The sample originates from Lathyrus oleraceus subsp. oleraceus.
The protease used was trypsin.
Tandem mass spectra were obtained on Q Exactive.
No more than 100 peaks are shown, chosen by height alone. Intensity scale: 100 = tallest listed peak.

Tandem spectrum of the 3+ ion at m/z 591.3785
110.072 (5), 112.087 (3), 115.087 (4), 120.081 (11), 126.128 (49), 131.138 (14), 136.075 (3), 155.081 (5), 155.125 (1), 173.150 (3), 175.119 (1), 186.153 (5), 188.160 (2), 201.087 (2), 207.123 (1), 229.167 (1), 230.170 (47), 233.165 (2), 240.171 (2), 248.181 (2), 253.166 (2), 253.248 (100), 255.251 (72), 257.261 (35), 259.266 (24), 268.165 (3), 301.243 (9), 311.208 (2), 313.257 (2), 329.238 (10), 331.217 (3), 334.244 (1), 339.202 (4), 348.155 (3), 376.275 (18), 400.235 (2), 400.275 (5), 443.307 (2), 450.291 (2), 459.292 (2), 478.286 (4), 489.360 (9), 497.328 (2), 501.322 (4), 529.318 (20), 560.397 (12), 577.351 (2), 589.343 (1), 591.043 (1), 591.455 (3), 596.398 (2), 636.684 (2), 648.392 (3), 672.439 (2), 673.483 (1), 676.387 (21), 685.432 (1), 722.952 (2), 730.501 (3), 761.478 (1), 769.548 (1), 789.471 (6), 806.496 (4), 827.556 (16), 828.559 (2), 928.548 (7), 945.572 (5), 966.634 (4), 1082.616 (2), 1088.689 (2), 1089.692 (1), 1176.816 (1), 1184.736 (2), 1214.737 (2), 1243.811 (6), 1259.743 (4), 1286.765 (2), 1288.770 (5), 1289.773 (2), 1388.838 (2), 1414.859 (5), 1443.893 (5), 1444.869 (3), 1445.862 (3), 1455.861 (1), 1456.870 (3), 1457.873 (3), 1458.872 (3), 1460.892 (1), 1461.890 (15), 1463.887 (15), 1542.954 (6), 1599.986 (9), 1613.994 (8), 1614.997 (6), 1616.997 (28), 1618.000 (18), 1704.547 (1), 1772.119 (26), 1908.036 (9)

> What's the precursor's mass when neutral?
1771.114 Da, the result of (m/z minus 1.00728) times 3.

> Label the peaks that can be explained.
126.128 → tag reporter
230.170 → cleaved tag
1772.119 → precursor+
676.387 → b4+
529.318 → b3+
376.275 → y1+
827.556 → y6+
131.138 → tag reporter
560.397 → y3+
120.081 → Imm-F
329.238 → b1+
489.360 → y2+
301.243 → a1+
928.548 → b6-NH3+
789.471 → b5+
1243.811 → y9+
1443.893 → y11+
400.275 → b2+
945.572 → b6+
339.202 → internal PGIA
966.634 → y7-NH3+
501.322 → a3+
112.087 → Imm-R-NH3
730.501 → y5+
348.155 → internal AEF
268.165 → internal PGI
648.392 → a4+
828.559 → y6+ isotope
1082.616 → b8-NH3+
761.478 → a5+
673.483 → y4+

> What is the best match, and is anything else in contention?
(tmt)-VAEFLRPGIALK(tmt)
ID confidence: 0.99

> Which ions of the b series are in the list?
b1, b2, b3, b4, b5 and b6.

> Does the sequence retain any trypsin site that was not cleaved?
None were missed.